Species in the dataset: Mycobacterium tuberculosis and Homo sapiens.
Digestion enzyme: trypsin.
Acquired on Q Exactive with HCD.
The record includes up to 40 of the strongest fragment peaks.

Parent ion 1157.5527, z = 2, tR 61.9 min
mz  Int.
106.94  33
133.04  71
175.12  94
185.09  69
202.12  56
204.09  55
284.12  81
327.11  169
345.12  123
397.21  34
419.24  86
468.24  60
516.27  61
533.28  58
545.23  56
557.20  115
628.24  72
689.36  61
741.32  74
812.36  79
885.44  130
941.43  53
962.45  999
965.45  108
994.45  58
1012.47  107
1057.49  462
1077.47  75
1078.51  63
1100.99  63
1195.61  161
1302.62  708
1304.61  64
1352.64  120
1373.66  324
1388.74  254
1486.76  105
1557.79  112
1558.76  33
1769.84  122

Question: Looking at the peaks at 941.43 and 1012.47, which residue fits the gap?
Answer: The step is 71.04; alanine (A) has residue mass 71.04 and matches it.

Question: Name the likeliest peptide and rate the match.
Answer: LSPSC(+57.02)PDALAPKDPC(+57.02)TANPFR - confident, 99%

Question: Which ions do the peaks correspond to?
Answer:
y1: 175.12
y3: 419.24
y4: 533.28
y8: 962.45
y9: 1077.47
y11: 1302.62
y12: 1373.66
y13: 1486.76
y14: 1557.79
y16: 1769.84
y16++: 885.44
y17++: 965.45
y19++: 1057.49
b5: 545.23
b9: 941.43
b10: 1012.47
b13: 1352.64
SP internal: 185.09
PDA internal: 284.12
PSC(+57.02)-H2O internal: 327.11
PSC(+57.02) internal: 345.12
PDAL internal: 397.21
PDALA internal: 468.24
PSC(+57.02)PD internal: 557.20
C(cam) immonium: 133.04

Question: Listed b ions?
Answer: b5, b9, b10 and b13.

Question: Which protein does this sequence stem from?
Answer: Mucin-5AC (MUC5AC, P98088, Homo sapiens), residues 1067 to 1087 (other genes whose proteins hold it: 1).